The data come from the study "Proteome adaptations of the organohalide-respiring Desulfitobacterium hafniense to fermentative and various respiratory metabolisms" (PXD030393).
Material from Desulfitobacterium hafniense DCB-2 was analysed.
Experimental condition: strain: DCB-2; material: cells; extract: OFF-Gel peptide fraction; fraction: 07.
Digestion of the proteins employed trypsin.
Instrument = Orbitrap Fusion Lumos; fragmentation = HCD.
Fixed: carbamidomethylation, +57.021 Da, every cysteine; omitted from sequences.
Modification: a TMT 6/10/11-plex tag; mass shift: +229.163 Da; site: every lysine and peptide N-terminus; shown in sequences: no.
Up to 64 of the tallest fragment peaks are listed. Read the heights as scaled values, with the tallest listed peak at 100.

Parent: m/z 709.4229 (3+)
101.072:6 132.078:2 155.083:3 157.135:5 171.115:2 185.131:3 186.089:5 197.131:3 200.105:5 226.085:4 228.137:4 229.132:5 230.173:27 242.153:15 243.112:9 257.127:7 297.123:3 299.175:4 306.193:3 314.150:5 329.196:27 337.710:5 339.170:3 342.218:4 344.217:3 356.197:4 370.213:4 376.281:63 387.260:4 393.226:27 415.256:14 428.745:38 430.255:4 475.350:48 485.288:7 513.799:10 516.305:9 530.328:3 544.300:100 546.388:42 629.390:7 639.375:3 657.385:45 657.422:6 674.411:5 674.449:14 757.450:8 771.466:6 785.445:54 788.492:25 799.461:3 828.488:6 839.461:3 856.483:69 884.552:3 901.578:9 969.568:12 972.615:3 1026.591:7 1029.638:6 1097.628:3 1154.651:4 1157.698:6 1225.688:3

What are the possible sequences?
GGAELQAIGAGALNQAVK (confidence 99%)

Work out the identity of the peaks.
mz,ion
101.072,imm(Q)
157.135,int. AI-CO
171.115,int. IG
185.131,int. AI
186.089,int. GAG
200.105,int. QA
228.137,int. LN
230.173,intact tag
242.153,int. LQ
243.112,int. NQ
257.127,int. GAGA
299.175,int. ALN
314.150,int. NQA
344.217,b_2
356.197,int. LNQ
370.213,int. QAIG
376.281,y_1
387.260,a_3
415.256,b_3
475.350,y_2
516.305,a_4
544.300,b_4
546.388,y_3
629.390,a_5
639.375,b_5-H2O
657.385,b_5
657.422,y_4-NH3
674.449,y_4
757.450,a_6
771.466,y_5-NH3
785.445,b_6
788.492,y_5
828.488,a_7
839.461,b_7-NH3
856.483,b_7
884.552,y_6-NH3
901.578,y_6
969.568,b_8
972.615,y_7
1026.591,b_9
1029.638,y_8
1097.628,b_10
1154.651,b_11
1157.698,y_10
1225.688,b_12

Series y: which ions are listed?
y1, y2, y3, y4, y5, y6, y7, y8 and y10.

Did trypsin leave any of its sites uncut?
No missed sites.

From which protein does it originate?
Stage V sporulation protein S (Dhaf_3101, B8G063), residues 27 to 44.